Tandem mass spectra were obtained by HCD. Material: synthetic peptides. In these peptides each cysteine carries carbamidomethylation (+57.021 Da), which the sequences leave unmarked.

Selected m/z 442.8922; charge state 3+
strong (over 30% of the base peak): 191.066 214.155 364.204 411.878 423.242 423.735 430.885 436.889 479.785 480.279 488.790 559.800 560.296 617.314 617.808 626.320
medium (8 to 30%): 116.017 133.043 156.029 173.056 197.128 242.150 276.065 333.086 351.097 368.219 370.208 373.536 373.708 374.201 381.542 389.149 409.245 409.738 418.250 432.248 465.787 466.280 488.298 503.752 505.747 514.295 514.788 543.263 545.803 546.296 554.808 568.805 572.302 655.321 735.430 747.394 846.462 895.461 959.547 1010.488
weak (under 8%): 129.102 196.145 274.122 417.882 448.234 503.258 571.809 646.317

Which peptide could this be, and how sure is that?
QIAKWHVLCDG
Probability: 0.99

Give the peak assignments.
133.043 -> immonium C(cam); 173.056 -> y2-18; 191.066 -> y2; 214.155 -> a2; 242.150 -> b2; 274.122 -> LC internal; 276.065 -> CD internal; 333.086 -> y3-18; 351.097 -> y3; 373.708 -> b6-18^2; 374.201 -> b6-17^2; 389.149 -> LCD internal; 423.242 -> b7-18^2; 423.735 -> b7-17^2; 432.248 -> b7^2; 436.889 -> precursor-18^3; 479.785 -> b8-18^2; 480.279 -> b8-17^2; 488.790 -> b8^2; 543.263 -> y9^2; 559.800 -> b9-18^2; 560.296 -> b9-17^2; 568.805 -> b9^2; 617.314 -> b10-18^2; 617.808 -> b10-17^2; 626.320 -> b10^2; 747.394 -> b6-17; 846.462 -> b7-17; 959.547 -> b8-17

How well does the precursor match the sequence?
Calculated m/z 442.8923 implies an error of -0.2 ppm.

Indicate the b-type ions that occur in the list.
b2, b7, b8, b9 and b10.

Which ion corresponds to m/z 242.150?
At m/z 242.150: b2, corresponding to the first 2 residues (QI), charge 1+.

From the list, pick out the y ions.
y2, y3 and y9.